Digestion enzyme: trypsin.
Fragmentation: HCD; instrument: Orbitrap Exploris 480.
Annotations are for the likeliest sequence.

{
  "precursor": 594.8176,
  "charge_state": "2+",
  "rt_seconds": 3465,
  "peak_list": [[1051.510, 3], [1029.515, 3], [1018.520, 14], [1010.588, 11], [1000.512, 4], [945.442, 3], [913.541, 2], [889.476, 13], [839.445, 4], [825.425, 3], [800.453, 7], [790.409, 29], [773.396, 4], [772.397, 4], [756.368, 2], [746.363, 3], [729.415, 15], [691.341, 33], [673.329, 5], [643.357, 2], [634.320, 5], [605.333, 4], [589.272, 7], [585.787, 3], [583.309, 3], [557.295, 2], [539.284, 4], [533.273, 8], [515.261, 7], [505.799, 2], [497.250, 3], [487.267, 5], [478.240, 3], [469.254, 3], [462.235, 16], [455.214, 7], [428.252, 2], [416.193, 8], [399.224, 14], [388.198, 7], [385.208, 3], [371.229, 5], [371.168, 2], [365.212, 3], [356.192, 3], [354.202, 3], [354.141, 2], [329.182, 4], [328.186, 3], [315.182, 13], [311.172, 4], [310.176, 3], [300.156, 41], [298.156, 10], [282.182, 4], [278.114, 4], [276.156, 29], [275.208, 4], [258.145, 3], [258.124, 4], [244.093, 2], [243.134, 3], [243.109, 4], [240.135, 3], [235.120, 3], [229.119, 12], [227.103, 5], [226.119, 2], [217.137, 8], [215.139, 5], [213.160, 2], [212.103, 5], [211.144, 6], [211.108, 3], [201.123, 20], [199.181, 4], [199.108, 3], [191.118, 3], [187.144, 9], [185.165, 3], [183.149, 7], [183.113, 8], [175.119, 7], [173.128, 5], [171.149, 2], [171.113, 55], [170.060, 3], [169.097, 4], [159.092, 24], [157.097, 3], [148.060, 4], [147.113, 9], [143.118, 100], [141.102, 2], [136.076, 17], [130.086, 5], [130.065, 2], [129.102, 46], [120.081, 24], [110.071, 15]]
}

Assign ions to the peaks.
148.060 y1
276.156 y2
462.235 y3
533.273 y4
634.320 y5
691.341 y6
790.409 y7
889.476 y8
1018.520 y9
171.113 b2
300.156 b3
399.224 b4
258.145 y2-18
515.261 y4-18
673.329 y6-18
772.397 y7-18
1000.512 y9-18
143.118 a2
371.229 a4
129.102 int. VG-28
157.097 int. VG
201.123 int. EV-28
211.108 int. EV-18
215.139 int. IE-28
229.119 int. EV
243.134 int. IE
258.124 int. AW
310.176 int. EVV-18
315.182 int. WK
328.186 int. EVV
329.182 int. VGTA
385.208 int. EVVG
416.193 int. GTAW
487.267 int. TAWK
159.092 W immonium

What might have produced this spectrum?
1. GIEVVGTAWKE (confidence 0.99)

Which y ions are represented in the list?
y1, y2, y3, y4, y5, y6, y7, y8 and y9.

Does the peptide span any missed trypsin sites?
Yes, 1: after K10.

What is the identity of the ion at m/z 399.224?
mz=399.224; ion=b4; description=the first 4 residues (GIEV), charge 1+